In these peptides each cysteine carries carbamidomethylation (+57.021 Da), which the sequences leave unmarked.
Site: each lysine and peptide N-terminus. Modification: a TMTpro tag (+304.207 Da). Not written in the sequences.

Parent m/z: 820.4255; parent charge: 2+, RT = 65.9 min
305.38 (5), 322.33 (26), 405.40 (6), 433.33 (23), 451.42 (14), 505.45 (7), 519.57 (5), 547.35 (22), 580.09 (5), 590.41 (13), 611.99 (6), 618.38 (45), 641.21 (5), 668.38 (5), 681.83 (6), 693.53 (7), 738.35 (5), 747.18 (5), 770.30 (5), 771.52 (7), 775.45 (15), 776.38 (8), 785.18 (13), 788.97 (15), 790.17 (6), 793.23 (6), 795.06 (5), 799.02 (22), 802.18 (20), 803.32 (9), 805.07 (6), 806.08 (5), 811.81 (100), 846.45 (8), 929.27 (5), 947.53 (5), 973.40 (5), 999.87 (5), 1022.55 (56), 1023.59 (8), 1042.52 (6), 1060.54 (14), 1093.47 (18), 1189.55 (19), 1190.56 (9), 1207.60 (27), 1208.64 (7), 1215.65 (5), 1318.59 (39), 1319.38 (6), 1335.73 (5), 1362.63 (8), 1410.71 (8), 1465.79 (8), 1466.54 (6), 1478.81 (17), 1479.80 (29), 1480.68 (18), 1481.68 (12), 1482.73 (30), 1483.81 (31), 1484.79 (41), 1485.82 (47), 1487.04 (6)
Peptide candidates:
1. QNAPMTLEEFR, 99%
Chemical formula: C65[13C]7H115N17[15N]2O22S
Error: +0.3 ppm
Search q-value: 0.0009
Species: Homo sapiens
Neutral mass: 1638.836 Da
Residues whose order the peaks leave open: P4-M5
What each peak is: y2 at 322.33, y3 at 451.42, y5 at 693.53, y8 at 1022.55, y9 at 1093.47, y10 at 1207.60, b1 at 433.33, b2 at 547.35, b3 at 618.38, b5 at 846.45, b6 at 947.53, b7 at 1060.54, b8 at 1189.55, b9 at 1318.59, b10 at 1465.79, b7-H2O at 1042.52, a1 at 405.40, a3 at 590.41, precursor-H2O++ at 811.81, y8 M+1 at 1023.59, b8 M+1 at 1190.56, y10 M+1 at 1208.64

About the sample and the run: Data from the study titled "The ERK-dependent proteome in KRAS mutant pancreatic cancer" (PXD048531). Sample from Homo sapiens. Sample conditions: material: cultured cells; health: pancreatic ductal adenocarcinoma (KRAS mutant); extract: total peptides (global proteome); multiplexed conditions: SCH772984 1 uM vs vehicle (DMSO), 1 h and 24 h; fraction: 15. Cleaved with trypsin. Note that the data were acquired on Orbitrap Fusion Lumos with CID fragmentation. Low-resolution MS/MS; allow 0.5 m/z on fragment masses.